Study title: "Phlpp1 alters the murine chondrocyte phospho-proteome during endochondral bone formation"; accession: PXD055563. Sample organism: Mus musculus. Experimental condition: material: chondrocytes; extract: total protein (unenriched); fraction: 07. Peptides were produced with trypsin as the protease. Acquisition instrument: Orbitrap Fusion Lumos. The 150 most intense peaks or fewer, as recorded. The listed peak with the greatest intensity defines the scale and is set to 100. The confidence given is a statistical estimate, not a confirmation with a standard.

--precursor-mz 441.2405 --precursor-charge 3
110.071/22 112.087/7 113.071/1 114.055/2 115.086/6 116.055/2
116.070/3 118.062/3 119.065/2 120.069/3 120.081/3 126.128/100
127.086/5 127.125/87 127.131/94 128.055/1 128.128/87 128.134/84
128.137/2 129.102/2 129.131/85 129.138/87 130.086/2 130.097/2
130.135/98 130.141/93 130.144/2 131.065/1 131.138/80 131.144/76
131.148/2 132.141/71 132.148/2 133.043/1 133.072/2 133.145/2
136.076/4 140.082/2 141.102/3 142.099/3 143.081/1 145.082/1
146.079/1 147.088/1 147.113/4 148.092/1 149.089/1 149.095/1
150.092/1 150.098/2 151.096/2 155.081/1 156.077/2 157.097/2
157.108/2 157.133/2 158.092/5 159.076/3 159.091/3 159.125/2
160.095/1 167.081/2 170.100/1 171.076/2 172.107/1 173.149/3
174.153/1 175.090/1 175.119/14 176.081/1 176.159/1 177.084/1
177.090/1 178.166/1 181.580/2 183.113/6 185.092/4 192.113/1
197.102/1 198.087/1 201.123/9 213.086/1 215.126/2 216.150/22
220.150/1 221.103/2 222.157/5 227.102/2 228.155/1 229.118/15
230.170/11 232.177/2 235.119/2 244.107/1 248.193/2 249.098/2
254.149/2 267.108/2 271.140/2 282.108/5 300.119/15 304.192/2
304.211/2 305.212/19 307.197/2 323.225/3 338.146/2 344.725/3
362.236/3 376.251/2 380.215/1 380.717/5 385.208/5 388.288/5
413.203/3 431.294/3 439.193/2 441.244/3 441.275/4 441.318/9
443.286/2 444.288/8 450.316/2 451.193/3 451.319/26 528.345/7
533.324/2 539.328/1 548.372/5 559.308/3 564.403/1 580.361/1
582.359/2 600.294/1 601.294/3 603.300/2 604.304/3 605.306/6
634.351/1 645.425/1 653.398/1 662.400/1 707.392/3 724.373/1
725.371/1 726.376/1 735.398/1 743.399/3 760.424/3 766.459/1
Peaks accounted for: y1 +K(tmtpro) (451.319), y2 +P (548.372), y3 +P (645.425), b1 +(ac)-A (114.055), b2 +A (185.092), b4 +EH (451.193), b2-H2O (167.081), a2 (157.097), imm(H) (110.071), cleaved tag (305.212), reporter (126.128), reporter (127.125), reporter (127.131), reporter (128.128), reporter (128.134), reporter (128.137), reporter (129.131), reporter (129.138), reporter (130.135), reporter (130.141), reporter (130.144), reporter (131.138), reporter (131.144), reporter (131.148), reporter (132.141), reporter (132.148), reporter (133.145)
Best match: (ac)-AAEHPEPPK(tmtpro)
How sure: high, 98%
PTMs: acetylation on the N-terminus and a TMTpro tag on K9; Monoisotopic mass: 1320.6999 Da; Precursor error: -0.1 ppm; Bonds covered: 6 of 8; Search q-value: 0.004; Protein's organism: Mus musculus; Stretches of unproven order: E3-H4, P5-E6